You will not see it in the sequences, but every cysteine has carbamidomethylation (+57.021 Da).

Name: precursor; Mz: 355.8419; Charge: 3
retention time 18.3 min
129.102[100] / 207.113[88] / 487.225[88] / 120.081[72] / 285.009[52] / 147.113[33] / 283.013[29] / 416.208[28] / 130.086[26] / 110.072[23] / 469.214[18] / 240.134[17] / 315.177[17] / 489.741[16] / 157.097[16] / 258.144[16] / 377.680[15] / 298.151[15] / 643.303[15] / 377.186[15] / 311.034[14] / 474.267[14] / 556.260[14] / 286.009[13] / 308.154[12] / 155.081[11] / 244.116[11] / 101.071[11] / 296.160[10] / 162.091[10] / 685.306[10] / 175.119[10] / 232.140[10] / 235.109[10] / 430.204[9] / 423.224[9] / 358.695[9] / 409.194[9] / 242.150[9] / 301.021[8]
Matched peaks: 147.113 [y1], 423.224 [y3], 358.695 [y5++], 416.208 [y6++], 489.741 [y7++], 235.109 [b2], 129.102 [y1-H2O], 130.086 [y1-NH3], 258.144 [y2-H2O], 207.113 [a2], 409.194 [DRH internal], 556.260 [FDRH internal], 110.072 [imm H], 120.081 [imm F]
Peptide candidates:
  SFDRHFEK - 99%
Modified residues: none | Theoretical neutral mass: 1064.5039 Da | Error: -0.1 ppm | Order not shown by the fragments: R4-H5, F6-E7

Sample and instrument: Sample species: Homo sapiens. The study characterises the protein composition of HDL particles isolated from plasma of non-diabetic hemodialysis patients and compares it with HDL from healthy potential kidney donors. Label-free quantification identifies HDL proteins that are more or less abundant in hemodialysis patients. The sample: material: HDL from plasma; clinical group: healthy control (potential kidney donor). Proteins were subjected to digestion with trypsin. The peptides were measured on Q Exactive.